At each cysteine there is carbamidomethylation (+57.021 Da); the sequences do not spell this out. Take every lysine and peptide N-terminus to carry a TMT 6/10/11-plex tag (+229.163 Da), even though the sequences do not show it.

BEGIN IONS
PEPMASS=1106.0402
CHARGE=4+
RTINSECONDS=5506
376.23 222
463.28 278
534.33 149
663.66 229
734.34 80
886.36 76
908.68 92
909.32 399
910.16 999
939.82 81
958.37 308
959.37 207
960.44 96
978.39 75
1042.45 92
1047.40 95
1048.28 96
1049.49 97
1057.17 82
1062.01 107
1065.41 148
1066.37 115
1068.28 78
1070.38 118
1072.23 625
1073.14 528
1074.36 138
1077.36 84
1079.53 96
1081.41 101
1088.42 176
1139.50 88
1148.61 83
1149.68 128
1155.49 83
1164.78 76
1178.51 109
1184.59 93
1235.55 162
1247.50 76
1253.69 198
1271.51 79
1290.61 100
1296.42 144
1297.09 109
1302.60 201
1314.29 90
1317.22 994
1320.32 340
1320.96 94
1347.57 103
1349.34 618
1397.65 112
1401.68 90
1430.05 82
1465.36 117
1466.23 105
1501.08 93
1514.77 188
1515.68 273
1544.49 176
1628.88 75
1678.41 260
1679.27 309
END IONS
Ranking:
1) SGDILGWPEYQWRPPMPDN[Deamidated]YPEGIDLVSDEAEASK - very low
2) SGDILGWPEYQWRPPMPDNYPEGIDLVSDEAEASK as its M+1 isotope - very low
3) SGDILGWPEYQ[Deamidated]WRPPMPDNYPEGIDLVSDEAEASK - very low
4) SGDILGWPEYQWR[Deamidated]PPMPDNYPEGIDLVSDEAEASK - very low
Precursor neutral mass: 4420.132 Da
Fragment ions for the first candidate:
| m/z | ion |
|---|---|
| 1317.22 | b20^2 |
| 1072.23 | b16^2 |
| 909.32 | b13^2 |
| 1679.27 | b27^2 |
| 958.37 | b7 |
| 463.28 | y2 |
| 1515.68 | b24^2 |
| 376.23 | y1 |
| 959.37 | b7 iso1 |
| 1302.60 | y22^2 |
| 1235.55 | b19^2 |
| 534.33 | y3 |
| 1065.41 | y8 |
| 1066.37 | y8 iso1 |
| 1178.51 | b18^2 |
| 1347.57 | b10 |
| 1047.40 | y8-18 |
| 1184.59 | b9 |
| 1155.49 | y28^3 |
| 1430.05 | b22^2 |
| 734.34 | y5 |
| 1164.78 | y9 |
| 978.39 | y7 |

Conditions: Organism of origin: Sus scrofa domesticus. Conditions of this sample: material: lung tissue; tmt mix: control and hydrogen sulfide inhalation lung samples; fraction: fraction 4. Proteolysis was carried out with trypsin. Spectra from Orbitrap Fusion Lumos, fragmentation method CID. Fragment masses are of low resolution, good to about 0.5 m/z.